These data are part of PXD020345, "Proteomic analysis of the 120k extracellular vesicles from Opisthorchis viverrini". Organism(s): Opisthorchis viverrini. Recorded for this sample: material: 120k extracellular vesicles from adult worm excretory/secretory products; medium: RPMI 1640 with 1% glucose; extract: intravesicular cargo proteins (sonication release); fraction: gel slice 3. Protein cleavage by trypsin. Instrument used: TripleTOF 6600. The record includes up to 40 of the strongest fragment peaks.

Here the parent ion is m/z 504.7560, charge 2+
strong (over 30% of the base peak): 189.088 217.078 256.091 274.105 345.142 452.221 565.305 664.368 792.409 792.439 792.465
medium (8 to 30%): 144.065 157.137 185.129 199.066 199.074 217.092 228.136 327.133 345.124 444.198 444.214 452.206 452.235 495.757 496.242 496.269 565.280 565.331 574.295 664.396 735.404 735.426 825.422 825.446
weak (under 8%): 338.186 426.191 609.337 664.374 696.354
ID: DTGAVLNYR
Confidence: 0.99
PTMs: none
Calculated mass: 1007.5036 Da
Explained intensity: 53%
Precursor neutral mass: 1007.497 Da
Order not shown by the fragments: D1-T2, Y8-R9
Explained peaks:
m/z 189.088: a2
m/z 199.074: b2-H2O
m/z 217.078: b2
m/z 228.136: int. LN
m/z 256.091: b3-H2O
m/z 274.105: b3
m/z 327.133: b4-H2O
m/z 338.186: y2
m/z 345.142: b4
m/z 426.191: b5-H2O
m/z 444.214: b5
m/z 452.221: y3
m/z 495.757: prec-H2O++
m/z 496.242: prec-NH3++
m/z 565.305: y4
m/z 664.374: y5
m/z 735.404: y6
m/z 792.439: y7